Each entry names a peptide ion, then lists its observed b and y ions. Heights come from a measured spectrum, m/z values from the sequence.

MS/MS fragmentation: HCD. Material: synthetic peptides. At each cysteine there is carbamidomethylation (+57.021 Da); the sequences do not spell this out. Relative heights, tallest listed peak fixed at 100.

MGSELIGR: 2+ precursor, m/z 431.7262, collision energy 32
175.119 10 y1
189.069 16 b2
232.140 17 y2
276.101 7 b3
345.224 23 y3
458.309 37 y4
587.351 16 y5
674.383 32 y6
731.405 100 y7

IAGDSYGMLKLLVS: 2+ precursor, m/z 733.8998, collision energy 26
106.050 7 y1
185.128 70 b2
205.118 100 y2
242.150 17 b3
318.202 8 y3
357.177 41 b4
431.286 5 y4
444.209 18 b5
518.760 20 b10++
559.381 33 y5
575.302 99 b11++
607.272 27 b6
631.844 66 b12++
641.839 5 y12++
664.294 7 b7
672.465 22 y6
677.358 7 y13++
681.378 54 b13++
795.334 30 b8
803.506 8 y7
860.527 50 y8
908.418 30 b9
1023.591 21 y9
1036.513 24 b10
1110.623 19 y10
1149.597 59 b11
1225.650 7 y11
1262.681 71 b12
1282.671 31 y12
1353.708 10 y13
1361.750 3 b13

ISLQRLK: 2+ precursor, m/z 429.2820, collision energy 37
147.113 5 y1
201.123 18 b2
260.197 3 y2
272.682 2 y4++
329.224 10 y5++
372.740 14 y6++
416.298 8 y3
544.357 39 y4
598.367 8 b5
657.441 40 y5
744.473 100 y6

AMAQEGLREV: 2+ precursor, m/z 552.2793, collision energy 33
118.086 2 y1
203.085 50 b2
274.122 10 b3
402.181 2 b4
403.230 13 y3
415.722 3 y7++
451.241 1 y8++
516.314 5 y4
531.223 1 b5
573.336 61 y5
702.378 75 y6
830.437 44 y7
857.430 3 b8
901.474 100 y8
1032.514 4 y9